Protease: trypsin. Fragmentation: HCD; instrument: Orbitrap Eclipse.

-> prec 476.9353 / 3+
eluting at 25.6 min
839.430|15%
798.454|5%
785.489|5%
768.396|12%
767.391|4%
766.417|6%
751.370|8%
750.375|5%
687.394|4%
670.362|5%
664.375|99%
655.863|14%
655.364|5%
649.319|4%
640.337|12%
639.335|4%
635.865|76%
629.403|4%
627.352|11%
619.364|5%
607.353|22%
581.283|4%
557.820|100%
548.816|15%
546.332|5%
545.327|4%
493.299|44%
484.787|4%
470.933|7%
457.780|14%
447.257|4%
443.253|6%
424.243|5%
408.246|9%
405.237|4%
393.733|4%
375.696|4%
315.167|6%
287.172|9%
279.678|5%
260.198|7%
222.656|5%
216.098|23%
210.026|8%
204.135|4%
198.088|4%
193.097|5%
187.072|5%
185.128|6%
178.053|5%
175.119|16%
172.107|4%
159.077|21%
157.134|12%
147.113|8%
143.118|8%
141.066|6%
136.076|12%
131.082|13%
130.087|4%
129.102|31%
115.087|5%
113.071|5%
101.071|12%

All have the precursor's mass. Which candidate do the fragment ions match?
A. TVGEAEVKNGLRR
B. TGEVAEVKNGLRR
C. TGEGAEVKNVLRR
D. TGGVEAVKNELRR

The answer is D. Matched b and y ions: 3 for A, 5 for B, 5 for C and 13 for D.

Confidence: near certain
Assignments: 131.082 is a2; 141.066 is b2-18; 159.077 is b2; 175.119 is y1; 198.088 is b3-18; 216.098 is b3; 222.656 is y3^2; 287.172 is a4; 315.167 is b4; 405.237 is y10^3; 408.246 is y6^2; 424.243 is y11^3; 443.253 is y12^3; 457.780 is y7^2; 470.933 is p-18^3; 484.787 is y8-17^2; 493.299 is y8^2; 548.816 is y9-18^2; 557.820 is y9^2; 607.353 is y10^2; 627.352 is y11-17^2; 635.865 is y11^2; 655.863 is y12-17^2; 664.375 is y12^2; 670.362 is y5-17; 687.394 is y5; 798.454 is y6-17; 839.430 is b9-17